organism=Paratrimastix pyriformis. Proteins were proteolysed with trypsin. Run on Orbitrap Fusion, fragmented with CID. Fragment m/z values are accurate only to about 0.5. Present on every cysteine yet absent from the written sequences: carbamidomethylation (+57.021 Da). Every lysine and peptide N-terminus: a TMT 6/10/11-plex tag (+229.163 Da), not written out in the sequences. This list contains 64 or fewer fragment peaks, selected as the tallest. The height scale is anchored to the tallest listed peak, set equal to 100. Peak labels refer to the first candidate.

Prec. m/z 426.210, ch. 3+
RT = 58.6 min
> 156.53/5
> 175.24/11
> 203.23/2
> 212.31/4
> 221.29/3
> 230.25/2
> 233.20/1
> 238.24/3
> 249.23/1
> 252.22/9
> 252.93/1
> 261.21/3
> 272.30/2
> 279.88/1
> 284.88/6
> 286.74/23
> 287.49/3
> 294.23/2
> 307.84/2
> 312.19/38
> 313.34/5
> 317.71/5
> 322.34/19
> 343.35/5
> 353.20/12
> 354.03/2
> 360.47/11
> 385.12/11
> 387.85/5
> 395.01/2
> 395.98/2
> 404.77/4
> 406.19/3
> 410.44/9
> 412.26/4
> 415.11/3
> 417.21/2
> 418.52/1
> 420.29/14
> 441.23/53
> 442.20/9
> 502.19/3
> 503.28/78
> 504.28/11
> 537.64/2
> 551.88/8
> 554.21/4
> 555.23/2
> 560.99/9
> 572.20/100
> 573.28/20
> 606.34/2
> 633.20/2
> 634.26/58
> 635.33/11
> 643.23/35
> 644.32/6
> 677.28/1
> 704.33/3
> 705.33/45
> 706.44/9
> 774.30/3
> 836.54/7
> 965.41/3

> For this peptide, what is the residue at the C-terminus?
The residue is arginine (R).

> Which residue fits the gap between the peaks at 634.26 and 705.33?
gap=71.07; residue=alanine (A); residue mass=71.04

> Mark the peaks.
m/z 572.20: y4
m/z 503.28: b2
m/z 634.26: b3
m/z 441.23: y3
m/z 705.33: b4
m/z 312.19: y2
m/z 643.23: y5
m/z 286.74: y4^2
m/z 573.28: y4+i
m/z 322.34: y5^2
m/z 420.29: p-18^3
m/z 353.20: b4^2
m/z 175.24: y1
m/z 635.33: b3+i
m/z 504.28: b2+i
m/z 706.44: b4+i
m/z 252.22: b2^2
m/z 442.20: y3+i
m/z 551.88: b7^2
m/z 836.54: b5
m/z 644.32: y5+i
m/z 387.85: y6^2
m/z 343.35: b1
m/z 554.21: y4-18
m/z 965.41: b6
m/z 774.30: y6
m/z 221.29: y3^2
m/z 294.23: y2-18
m/z 555.23: y4-18+i

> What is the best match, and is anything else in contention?
LCMAMEHR (secure, 99%)